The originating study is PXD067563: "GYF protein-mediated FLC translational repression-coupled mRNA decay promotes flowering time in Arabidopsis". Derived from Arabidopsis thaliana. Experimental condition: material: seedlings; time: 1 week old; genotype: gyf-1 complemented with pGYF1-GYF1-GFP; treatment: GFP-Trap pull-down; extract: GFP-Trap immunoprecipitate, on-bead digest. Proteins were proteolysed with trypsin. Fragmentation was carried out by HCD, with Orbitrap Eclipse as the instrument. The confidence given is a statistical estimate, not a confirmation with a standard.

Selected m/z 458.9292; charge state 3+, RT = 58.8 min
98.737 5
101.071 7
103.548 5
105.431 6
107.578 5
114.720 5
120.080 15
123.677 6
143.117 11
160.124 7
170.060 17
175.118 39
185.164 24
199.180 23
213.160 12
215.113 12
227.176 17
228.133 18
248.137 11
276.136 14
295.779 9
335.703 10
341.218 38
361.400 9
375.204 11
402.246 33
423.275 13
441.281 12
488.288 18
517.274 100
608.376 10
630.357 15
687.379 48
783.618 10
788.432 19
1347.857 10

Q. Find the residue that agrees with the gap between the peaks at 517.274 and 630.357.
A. Delta = 113.083; match: leucine or isoleucine (L/I) (residue mass 113.084).

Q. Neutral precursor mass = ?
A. 1373.766 Da [(m/z − 1.00728) × 3].

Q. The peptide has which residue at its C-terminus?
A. It is arginine (R).

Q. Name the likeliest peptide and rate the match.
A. LVQFVTGIDNIR
Match probability: 0.99

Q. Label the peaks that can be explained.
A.
101.071: immonium Q
120.080: immonium F
175.118: y1
185.164: a2
213.160: b2
228.133: int(VQ)
248.137: int(QF-CO)
276.136: int(QF)
341.218: b3
375.204: int(VQF)
402.246: y3
488.288: b4
517.274: y4
630.357: y5
687.379: y6
788.432: y7